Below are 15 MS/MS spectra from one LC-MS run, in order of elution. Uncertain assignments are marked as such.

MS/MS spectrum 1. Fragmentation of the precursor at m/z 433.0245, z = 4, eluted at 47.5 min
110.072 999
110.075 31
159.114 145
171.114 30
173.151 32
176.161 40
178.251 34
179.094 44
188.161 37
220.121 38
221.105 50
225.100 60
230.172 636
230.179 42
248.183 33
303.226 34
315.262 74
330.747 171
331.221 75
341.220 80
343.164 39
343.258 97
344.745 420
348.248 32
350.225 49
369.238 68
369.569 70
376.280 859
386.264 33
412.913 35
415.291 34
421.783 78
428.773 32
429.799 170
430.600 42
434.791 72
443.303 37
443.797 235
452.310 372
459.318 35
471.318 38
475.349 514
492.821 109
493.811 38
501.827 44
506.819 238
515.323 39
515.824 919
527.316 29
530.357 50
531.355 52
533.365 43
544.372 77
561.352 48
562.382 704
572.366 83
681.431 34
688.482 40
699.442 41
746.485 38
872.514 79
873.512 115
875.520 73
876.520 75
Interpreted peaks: y1 = 376.280, y2 = 475.349, y3 = 562.382, y4 = 699.442, y4²⁺ = 350.225, b1 = 331.221, b2 = 688.482, b2²⁺ = 344.745, b5²⁺ = 515.824, y3-H2O = 544.372, y4-H2O = 681.431, y4-H2O²⁺ = 341.220, b5-H2O²⁺ = 506.819, a1 = 303.226, int. HS = 225.100, int. P[+15.9949]TQ = 343.164, int. K[+229.1629]P[+15.9949] = 471.318, int. K[+229.1629]P[+15.9949]T = 572.366, imm(H) = 110.072, tag ion = 230.172
Hits:
- [+229.1629]-TK[+229.1629]P[+15.9949]TQHSVK[+229.1629]	0.60

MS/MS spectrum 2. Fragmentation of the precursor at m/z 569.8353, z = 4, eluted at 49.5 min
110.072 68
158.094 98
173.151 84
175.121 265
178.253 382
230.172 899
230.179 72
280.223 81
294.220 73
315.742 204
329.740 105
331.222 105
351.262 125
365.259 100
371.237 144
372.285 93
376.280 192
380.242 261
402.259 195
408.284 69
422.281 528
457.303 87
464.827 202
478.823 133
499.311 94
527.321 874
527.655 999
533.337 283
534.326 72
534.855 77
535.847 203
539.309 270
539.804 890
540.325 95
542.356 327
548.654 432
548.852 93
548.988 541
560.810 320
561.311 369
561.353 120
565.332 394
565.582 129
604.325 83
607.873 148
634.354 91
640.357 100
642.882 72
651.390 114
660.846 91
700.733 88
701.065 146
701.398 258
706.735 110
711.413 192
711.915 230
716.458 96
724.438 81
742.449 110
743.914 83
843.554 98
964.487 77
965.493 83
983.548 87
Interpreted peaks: y1 = 376.280, y4²⁺ = 380.242, y10²⁺ = 660.846, b1²⁺ = 294.220, b2²⁺ = 329.740, b3²⁺ = 365.259, b4 = 843.554, b4²⁺ = 422.281, b5²⁺ = 478.823, b6²⁺ = 535.847, b8²⁺ = 607.873, b9²⁺ = 651.390, b14³⁺ = 634.354, y4-NH3 = 742.449, b9-NH3²⁺ = 642.882, parent-H2O⁴⁺ = 565.332, parent-NH3⁴⁺ = 565.582, tag ion = 230.172
Hits:
- [+229.1629]-K[+229.1629]AANINSGSSEP[+15.9949]NRK[+229.1629]	0.70

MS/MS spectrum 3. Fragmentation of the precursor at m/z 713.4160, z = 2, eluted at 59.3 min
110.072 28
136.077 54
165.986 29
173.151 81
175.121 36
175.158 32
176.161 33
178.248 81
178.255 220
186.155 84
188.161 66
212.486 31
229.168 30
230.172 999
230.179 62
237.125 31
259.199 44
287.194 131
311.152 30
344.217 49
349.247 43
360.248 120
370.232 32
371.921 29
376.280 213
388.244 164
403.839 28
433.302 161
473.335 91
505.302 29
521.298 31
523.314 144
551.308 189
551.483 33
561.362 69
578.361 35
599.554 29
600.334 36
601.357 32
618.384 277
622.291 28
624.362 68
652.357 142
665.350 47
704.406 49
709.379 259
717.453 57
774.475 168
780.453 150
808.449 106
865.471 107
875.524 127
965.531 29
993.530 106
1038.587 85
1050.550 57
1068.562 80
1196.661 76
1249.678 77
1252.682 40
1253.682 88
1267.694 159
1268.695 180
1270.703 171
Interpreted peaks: y1 = 376.280, y2 = 433.302, y3 = 561.362, y4 = 618.384, y5 = 717.453, y6 = 774.475, y7 = 875.524, y8 = 1038.587, b1 = 287.194, b2 = 388.244, b3 = 551.308, b4 = 652.357, b5 = 709.379, b6 = 808.449, b7 = 865.471, b8 = 993.530, b9 = 1050.550, y4-NH3 = 601.357, b2-H2O = 370.232, a1 = 259.199, a2 = 360.248, a3 = 523.314, a4 = 624.362, a6 = 780.453, a8 = 965.531, parent-H2O²⁺ = 704.406, imm(Y) = 136.077, tag ion = 230.172
Hits:
- [+229.1629]-GTYTGVGQGK[+229.1629]	0.99

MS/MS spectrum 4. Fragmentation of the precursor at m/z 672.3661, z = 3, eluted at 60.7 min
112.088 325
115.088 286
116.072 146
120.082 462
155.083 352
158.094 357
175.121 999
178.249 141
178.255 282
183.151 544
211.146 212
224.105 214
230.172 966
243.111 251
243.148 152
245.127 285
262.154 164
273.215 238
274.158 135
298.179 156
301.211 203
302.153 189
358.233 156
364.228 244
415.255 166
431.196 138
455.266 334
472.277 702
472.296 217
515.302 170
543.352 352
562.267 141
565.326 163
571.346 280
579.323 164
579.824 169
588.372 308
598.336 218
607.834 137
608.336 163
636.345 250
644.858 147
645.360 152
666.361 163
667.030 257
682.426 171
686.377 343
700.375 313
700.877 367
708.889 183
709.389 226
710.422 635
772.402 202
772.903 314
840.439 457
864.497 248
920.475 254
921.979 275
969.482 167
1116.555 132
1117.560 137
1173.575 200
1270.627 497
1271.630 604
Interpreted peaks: no assignments
Hits: unidentified

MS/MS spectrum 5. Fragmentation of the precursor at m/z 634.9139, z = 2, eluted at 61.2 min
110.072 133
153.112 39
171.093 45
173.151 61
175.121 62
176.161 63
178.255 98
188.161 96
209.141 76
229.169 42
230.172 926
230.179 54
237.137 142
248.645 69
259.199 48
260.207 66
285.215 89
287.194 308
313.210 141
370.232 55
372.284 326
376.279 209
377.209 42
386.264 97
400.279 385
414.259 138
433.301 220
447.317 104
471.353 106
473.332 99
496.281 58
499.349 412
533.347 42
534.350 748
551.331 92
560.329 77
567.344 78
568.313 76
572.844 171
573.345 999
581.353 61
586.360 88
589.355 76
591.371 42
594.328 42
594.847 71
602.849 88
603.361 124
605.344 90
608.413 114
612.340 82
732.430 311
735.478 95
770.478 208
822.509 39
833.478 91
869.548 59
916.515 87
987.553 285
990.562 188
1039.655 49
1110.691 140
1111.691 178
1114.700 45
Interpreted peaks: y1 = 376.279, y2 = 447.317, y3 = 534.350, y5 = 770.478, y6 = 869.548, b1 = 287.194, b2 = 400.279, b3 = 499.349, b5 = 735.478, b6 = 822.509, a1 = 259.199, a2 = 372.284, a3 = 471.353, imm(H) = 110.072, tag ion = 230.172
Hits:
- [+229.1629]-GIVHVSAK[+229.1629]	0.99

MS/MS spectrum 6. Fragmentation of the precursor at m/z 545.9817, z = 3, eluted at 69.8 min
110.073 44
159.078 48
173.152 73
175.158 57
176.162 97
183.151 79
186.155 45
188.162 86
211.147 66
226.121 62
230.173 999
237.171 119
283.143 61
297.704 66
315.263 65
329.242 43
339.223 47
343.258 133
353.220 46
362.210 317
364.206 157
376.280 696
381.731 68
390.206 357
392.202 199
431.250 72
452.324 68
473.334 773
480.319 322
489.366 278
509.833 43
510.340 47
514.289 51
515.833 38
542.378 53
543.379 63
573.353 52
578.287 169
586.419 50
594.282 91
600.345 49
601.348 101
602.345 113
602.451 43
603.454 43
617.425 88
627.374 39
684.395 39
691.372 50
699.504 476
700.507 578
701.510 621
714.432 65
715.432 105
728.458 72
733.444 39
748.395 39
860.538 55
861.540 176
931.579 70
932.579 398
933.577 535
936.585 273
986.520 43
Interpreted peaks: y1 = 376.280, y2 = 473.334, y2²⁺ = 237.171, y3 = 586.419, b2 = 431.250, b3 = 594.282, tag ion = 230.173
Hits:
- [+229.1629]-NSM[+31.9898]IGTGQLPK[+229.1629]	0.90

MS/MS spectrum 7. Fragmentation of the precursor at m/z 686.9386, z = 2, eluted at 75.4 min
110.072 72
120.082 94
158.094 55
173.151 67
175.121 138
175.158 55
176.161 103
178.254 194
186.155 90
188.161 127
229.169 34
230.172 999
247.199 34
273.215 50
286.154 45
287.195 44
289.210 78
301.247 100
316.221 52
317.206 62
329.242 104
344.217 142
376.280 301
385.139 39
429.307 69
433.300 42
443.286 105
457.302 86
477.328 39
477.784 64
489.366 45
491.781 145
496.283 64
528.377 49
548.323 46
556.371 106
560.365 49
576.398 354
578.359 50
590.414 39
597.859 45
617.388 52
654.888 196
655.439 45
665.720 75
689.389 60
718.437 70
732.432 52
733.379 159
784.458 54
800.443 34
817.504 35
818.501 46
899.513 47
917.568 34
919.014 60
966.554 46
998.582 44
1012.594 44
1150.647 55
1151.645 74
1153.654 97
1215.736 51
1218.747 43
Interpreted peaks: y1 = 376.280, y3 = 560.365, y4 = 617.388, y5 = 718.437, y6 = 817.504, b1 = 329.242, b2 = 443.286, b3 = 556.371, b4 = 655.439, a1 = 301.247, a3 = 528.377, tag ion = 230.172
Hits:
- [+229.1629]-VNIVTGPSK[+229.1629]	0.99

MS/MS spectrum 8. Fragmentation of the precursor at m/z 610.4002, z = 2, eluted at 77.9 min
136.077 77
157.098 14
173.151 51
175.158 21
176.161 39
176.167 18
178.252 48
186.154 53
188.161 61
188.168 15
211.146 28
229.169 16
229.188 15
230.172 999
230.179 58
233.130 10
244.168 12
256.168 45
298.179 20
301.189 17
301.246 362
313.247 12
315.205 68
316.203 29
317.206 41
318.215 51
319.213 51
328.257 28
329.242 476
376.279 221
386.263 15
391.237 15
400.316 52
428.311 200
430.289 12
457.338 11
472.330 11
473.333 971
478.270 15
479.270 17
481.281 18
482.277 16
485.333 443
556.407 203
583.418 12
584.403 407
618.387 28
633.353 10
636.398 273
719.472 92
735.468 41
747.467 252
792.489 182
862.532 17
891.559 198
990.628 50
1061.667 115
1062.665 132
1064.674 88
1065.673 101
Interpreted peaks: y1 = 376.279, y2 = 473.333, y3 = 636.398, y4 = 735.468, y5 = 792.489, y6 = 891.559, b1 = 329.242, b2 = 428.311, b3 = 485.333, b4 = 584.403, b5 = 747.467, y3-H2O = 618.387, a1 = 301.246, a2 = 400.316, a3 = 457.338, a4 = 556.407, a5 = 719.472, int. VG = 157.098, int. VGV = 256.168, imm(Y) = 136.077, tag ion = 230.172
Hits:
- [+229.1629]-VVGVYPK[+229.1629]	0.99

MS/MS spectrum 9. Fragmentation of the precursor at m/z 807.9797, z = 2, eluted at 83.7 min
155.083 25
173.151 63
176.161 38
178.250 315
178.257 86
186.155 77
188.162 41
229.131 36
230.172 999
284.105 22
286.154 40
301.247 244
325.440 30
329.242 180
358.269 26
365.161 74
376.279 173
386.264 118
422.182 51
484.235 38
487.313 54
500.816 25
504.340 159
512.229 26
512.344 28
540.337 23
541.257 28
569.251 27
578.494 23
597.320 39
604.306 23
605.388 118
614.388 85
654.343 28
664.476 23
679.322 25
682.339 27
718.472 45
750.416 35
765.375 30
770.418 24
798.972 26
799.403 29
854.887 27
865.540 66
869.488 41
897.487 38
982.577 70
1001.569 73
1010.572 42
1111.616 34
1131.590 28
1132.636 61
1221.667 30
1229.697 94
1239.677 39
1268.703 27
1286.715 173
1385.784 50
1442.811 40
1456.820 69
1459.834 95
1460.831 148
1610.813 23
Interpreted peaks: y1 = 376.279, y2 = 504.340, y3 = 605.388, y4 = 718.472, y5 = 865.540, y8 = 1132.636, y9 = 1229.697, y10 = 1286.715, b1 = 329.242, b2 = 386.264, b4 = 540.337, b6 = 750.416, b7 = 897.487, b8 = 1010.572, b9 = 1111.616, b10 = 1239.677, y2-NH3 = 487.313, y6-NH3 = 1001.569, y10-H2O = 1268.703, b10-H2O = 1221.667, a1 = 301.247, a2 = 358.269, a4 = 512.344, a7 = 869.488, a8 = 982.577, parent-H2O²⁺ = 798.972, int. PGGH[+15.9949] = 365.161, int. PGGH[+15.9949]F = 512.229, tag ion = 230.172
Hits:
- [+229.1629]-VGPGGH[+15.9949]FLTQK[+229.1629]	0.70
- [+229.1629]-VGP[+15.9949]GGHFLTQK[+229.1629]	0.05
Positional isomers that this scan does not fully resolve.

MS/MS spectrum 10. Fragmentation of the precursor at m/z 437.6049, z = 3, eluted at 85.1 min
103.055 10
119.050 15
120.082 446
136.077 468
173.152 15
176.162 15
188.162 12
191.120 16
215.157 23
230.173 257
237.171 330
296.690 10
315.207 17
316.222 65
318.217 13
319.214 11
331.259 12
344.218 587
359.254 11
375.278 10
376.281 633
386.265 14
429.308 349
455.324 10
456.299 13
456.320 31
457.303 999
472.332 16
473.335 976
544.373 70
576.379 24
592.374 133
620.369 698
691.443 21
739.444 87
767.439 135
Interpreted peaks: y1 = 376.281, y2 = 473.335, y2²⁺ = 237.171, y3 = 544.373, y4 = 691.443, b1 = 344.218, b2 = 457.303, b3 = 620.369, b4 = 767.439, y1-NH3 = 359.254, y2-H2O = 455.324, a1 = 316.222, a2 = 429.308, a3 = 592.374, a4 = 739.444, imm(F) = 120.082, imm(Y) = 136.077, tag ion = 230.173
Hits:
- [+229.1629]-NIYFAPK[+229.1629]	0.99

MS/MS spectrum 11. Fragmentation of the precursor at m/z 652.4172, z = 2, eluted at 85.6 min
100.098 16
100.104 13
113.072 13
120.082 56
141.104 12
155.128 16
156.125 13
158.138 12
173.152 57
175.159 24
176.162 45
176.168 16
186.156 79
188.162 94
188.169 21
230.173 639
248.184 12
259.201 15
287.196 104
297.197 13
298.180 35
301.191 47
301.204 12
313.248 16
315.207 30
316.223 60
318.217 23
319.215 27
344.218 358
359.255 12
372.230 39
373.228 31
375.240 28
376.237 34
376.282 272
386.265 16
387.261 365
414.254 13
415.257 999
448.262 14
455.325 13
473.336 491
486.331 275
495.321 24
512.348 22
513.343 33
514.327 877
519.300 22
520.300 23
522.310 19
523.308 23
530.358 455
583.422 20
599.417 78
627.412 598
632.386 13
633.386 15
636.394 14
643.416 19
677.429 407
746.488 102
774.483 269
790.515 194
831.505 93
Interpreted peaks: y1 = 376.282, y2 = 473.336, y3 = 530.358, y4 = 677.429, y5 = 790.515, b1 = 287.196, b2 = 344.218, b3 = 415.257, b4 = 514.327, b5 = 627.412, b6 = 774.483, b7 = 831.505, y1-NH3 = 359.255, y2-H2O = 455.325, y3-H2O = 512.348, a1 = 259.201, a2 = 316.223, a3 = 387.261, a4 = 486.331, a5 = 599.417, a6 = 746.488, parent-H2O²⁺ = 643.416, imm(F) = 120.082, tag ion = 230.173
Hits:
- [+229.1629]-GGAVLFGPK[+229.1629]	0.99

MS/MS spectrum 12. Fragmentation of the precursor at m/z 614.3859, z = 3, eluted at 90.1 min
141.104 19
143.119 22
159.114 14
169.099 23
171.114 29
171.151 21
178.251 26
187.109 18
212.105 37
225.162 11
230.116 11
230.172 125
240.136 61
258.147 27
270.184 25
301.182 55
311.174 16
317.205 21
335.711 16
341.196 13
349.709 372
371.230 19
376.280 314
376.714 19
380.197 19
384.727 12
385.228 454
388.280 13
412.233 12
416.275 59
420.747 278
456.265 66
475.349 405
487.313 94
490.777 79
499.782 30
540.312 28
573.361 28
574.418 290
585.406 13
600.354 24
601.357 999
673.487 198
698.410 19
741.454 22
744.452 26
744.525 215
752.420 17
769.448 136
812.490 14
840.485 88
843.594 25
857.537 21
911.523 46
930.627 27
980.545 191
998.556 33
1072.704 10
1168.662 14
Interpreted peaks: y1 = 376.280, y2 = 475.349, y3 = 574.418, y4 = 673.487, y5 = 744.525, y6 = 843.594, y7 = 930.627, y9 = 1072.704, b1 = 317.205, b2 = 416.275, b3 = 487.313, b4 = 601.357, b5 = 698.410, b6 = 769.448, b7 = 840.485, b8 = 911.523, b9 = 998.556, b11 = 1168.662, b6-NH3 = 752.420, b9-H2O = 980.545, a2 = 388.280, a4 = 573.361, a6 = 741.454, a7 = 812.490, int. PA-CO = 141.104, int. VA-CO = 143.119, int. SV-CO = 159.114, int. PA = 169.099, int. VA = 171.114, int. SV = 187.109, int. NP = 212.105, int. AAS = 230.116, int. PAA = 240.136, int. ASV = 258.147, int. VAV = 270.184, int. PAAA = 311.174, tag ion = 230.172
Hits:
- [+229.1629]-SVANPAAASVAVVVK[+229.1629]	0.99

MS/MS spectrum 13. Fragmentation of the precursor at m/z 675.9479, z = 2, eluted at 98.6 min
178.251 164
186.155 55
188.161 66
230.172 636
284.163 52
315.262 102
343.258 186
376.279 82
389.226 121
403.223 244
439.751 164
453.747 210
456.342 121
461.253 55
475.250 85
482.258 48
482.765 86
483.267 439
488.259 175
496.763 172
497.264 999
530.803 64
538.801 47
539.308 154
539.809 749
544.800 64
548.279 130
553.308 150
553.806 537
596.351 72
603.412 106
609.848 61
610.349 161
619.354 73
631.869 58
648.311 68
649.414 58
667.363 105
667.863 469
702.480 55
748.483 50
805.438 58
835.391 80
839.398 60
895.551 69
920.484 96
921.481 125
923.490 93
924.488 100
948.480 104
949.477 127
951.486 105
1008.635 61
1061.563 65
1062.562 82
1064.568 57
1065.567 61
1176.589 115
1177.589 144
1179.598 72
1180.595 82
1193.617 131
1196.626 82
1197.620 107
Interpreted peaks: y1 = 376.279, y4 = 649.414, y5 = 748.483, y6 = 895.551, y7 = 1008.635, b1 = 343.258, b2 = 456.342, b3 = 603.412, b4 = 702.480, a1 = 315.262, tag ion = 230.172
Hits:
- [+229.1629]-IIFVTTAK[+229.1629]	0.75

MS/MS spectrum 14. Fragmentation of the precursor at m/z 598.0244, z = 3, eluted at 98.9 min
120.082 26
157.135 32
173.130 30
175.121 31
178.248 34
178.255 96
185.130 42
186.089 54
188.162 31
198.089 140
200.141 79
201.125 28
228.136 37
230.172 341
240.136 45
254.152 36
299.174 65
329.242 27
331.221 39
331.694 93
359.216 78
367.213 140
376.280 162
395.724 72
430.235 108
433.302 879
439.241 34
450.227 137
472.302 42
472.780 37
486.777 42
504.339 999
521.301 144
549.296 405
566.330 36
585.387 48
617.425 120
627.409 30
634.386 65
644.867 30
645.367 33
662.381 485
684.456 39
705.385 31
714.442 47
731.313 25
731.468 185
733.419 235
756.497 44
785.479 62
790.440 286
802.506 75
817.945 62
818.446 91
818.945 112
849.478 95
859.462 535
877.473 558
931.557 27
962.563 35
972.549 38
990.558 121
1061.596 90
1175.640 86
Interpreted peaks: y1 = 376.280, y2 = 433.302, y3 = 504.339, y4 = 617.425, y5 = 731.468, y6 = 802.506, b2 = 450.227, b3 = 549.296, b4 = 662.381, b5 = 733.419, b6 = 790.440, b7 = 877.473, b8 = 990.558, b9 = 1061.596, b10 = 1175.640, y5-NH3 = 714.442, y6-NH3 = 785.479, b7-H2O = 859.462, b8-H2O = 972.549, a3 = 521.301, a4 = 634.386, a7 = 849.478, a8 = 962.563, int. IA-CO = 157.135, int. SL-CO = 173.130, int. IA = 185.130, int. AN = 186.089, int. NL-CO = 200.141, int. SL = 201.125, int. NL = 228.136, int. LAN = 299.174, tag ion = 230.172
Hits:
- [+229.1629]-GM[+31.9898]VIAGSLANLAGK[+229.1629]	0.90

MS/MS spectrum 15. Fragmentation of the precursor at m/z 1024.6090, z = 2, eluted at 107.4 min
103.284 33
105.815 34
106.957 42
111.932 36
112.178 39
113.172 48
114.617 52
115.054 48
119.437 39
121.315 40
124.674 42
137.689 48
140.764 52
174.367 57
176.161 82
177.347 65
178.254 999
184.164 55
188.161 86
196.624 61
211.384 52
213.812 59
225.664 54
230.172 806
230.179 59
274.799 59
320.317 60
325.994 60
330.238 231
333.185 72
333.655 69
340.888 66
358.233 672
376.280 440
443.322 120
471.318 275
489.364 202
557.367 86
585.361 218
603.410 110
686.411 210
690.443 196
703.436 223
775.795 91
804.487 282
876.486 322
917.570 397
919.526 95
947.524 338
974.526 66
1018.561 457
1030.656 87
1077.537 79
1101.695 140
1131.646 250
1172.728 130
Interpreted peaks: y1 = 376.280, y2 = 489.364, y3 = 603.410, y4 = 690.443, y5 = 804.487, y6 = 917.570, y7 = 1030.656, y8 = 1101.695, y9 = 1172.728, b1 = 358.233, b2 = 471.318, b3 = 585.361, b4 = 686.411, b5 = 876.486, b6 = 947.524, b7 = 1018.561, b8 = 1131.646, a1 = 330.238, a2 = 443.322, a3 = 557.367, a6 = 919.526, tag ion = 230.172
Hits:
- [+229.1629]-QINTW[+3.9949]AAILNSNIK[+229.1629]	0.90

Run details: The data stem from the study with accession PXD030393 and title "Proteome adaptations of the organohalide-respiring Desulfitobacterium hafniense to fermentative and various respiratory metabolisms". Biological source: Desulfitobacterium hafniense DCB-2. The sample: strain: DCB-2; material: cells; extract: OFF-Gel peptide fraction; fraction: 12. Enzyme used for proteolysis: trypsin. MS2 spectra: HCD, acquired on Orbitrap Fusion Lumos.